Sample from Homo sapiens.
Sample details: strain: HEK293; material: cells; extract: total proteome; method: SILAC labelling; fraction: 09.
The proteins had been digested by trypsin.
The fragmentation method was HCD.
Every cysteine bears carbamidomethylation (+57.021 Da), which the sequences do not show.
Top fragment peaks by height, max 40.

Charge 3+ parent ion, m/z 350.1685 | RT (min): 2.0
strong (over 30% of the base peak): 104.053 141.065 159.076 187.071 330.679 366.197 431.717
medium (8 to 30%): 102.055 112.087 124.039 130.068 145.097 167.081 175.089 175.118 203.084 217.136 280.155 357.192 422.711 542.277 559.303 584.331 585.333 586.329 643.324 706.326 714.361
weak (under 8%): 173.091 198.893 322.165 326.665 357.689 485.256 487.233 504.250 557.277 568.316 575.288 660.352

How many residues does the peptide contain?
The peptide is 10 residues long.

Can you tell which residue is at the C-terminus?
Residue: arginine (R).

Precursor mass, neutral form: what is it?
Neutral mass: 1047.484 Da; formula: (m/z − 1.00728) × 3.

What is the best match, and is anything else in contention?
1) GEMATGNGRR [99%]

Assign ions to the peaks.
102.055 E immonium, 104.053 M immonium, 112.087 R-NH3 immonium, 145.097 internal AT-CO, 159.076 a2+, 173.091 internal AT, 175.089 internal MA-CO, 175.118 y1+, 187.071 b2+, 203.084 internal MA, 280.155 y5++, 322.165 y6-NH3++, 330.679 y6++, 357.192 y7-H2O++, 366.197 y7++, 422.711 y8-H2O++, 431.717 y8++, 485.256 y4-NH3+, 487.233 y9-H2O++, 542.277 y5-NH3+, 559.303 y5+, 643.324 y6-NH3+, 660.352 y6+, 714.361 y7-NH3+

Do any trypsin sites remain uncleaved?
The number of missed sites is 1: after R9.